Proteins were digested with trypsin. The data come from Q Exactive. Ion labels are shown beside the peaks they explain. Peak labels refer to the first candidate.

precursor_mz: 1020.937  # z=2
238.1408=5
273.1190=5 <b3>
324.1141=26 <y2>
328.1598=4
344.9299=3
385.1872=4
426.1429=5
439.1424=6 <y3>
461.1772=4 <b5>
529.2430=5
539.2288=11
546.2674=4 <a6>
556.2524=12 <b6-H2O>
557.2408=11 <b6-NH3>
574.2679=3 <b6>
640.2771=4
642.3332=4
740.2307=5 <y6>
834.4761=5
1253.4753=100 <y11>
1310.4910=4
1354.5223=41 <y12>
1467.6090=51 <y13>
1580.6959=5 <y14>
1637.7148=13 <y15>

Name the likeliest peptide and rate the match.
GTNMGILTPSESLGEDDC(mmts)R - 99%